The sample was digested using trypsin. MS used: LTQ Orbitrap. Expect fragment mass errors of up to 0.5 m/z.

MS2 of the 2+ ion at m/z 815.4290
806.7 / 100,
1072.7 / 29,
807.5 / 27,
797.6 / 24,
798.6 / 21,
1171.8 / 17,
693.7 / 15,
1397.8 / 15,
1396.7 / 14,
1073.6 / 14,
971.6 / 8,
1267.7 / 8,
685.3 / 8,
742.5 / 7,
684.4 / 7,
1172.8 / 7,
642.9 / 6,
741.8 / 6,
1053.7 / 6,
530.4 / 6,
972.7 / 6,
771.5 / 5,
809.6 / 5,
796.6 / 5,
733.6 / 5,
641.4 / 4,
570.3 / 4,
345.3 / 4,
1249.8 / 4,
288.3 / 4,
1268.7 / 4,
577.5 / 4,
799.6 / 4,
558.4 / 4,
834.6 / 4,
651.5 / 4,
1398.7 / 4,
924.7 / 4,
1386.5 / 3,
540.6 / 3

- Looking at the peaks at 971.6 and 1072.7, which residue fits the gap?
  That is a gap of 101.1, so it matches threonine (T) (residue mass 101.0).

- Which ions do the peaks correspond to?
  y5 = 577.5, y7 = 834.6, y8 = 971.6, y9 = 1072.7, y10 = 1171.8, y11++ = 642.9, y12++ = 693.7, b5 = 558.4, b7 = 796.6, b8 = 924.7, b9 = 1053.7, b12 = 1396.7, y3-H2O = 345.3, b5-H2O = 540.6, b6-H2O = 641.4, b11-H2O = 1249.8, a5 = 530.4, b11 or y11-NH3 = 1267.7, p-H2O++ = 806.7, y8 13C = 972.7, y9 13C = 1073.6, y10 13C = 1172.8, b12 13C = 1397.8

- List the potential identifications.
  FPTLVTHQETLESK [99%]

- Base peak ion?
  Peak at m/z 806.7, assigned p-H2O++: the whole peptide after loss of water.

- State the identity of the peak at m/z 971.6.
  Ion: y8. m/z: 971.6. Corresponds to the last 8 residues (HQETLESK), charge 1+.